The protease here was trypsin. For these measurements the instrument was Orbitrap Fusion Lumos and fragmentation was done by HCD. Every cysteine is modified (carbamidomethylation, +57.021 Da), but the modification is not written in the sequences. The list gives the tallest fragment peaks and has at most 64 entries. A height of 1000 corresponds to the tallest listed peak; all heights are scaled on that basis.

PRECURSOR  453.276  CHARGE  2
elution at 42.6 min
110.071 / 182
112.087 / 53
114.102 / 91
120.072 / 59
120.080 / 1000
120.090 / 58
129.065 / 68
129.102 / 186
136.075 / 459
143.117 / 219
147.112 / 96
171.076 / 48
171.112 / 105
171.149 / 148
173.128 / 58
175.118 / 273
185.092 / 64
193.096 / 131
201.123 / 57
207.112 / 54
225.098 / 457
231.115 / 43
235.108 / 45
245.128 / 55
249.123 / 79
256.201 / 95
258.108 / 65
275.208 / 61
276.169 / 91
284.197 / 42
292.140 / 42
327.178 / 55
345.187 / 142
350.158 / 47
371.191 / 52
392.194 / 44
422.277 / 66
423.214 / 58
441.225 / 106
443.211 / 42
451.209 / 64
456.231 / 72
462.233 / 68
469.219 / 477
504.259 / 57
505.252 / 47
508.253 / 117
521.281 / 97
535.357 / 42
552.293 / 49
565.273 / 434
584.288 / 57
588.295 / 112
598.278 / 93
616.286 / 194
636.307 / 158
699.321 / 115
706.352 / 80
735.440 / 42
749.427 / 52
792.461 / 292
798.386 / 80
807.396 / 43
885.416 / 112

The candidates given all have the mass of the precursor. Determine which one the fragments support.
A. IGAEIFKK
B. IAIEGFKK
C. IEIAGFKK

A: IGAEIFKK. Counting the matched b and y ions gives 8 for A, 4 for B and 4 for C.

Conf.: secure, 99%
Annotation: 120.080 imm. F, 129.102 y(1)-H2O, 143.117 a(2), 147.112 y(1), 171.112 b(2), 258.108 GAE internal, 275.208 y(2), 371.191 b(4), 422.277 y(3), 535.357 y(4), 735.440 y(6), 792.461 y(7)
Apparently also in the isolation window: VVEFSVDQHGSR (3+, m/z 453.89): 175.118 y(1), 456.231 y(4), 584.288 y(5), 798.386 y(7), 885.416 y(8)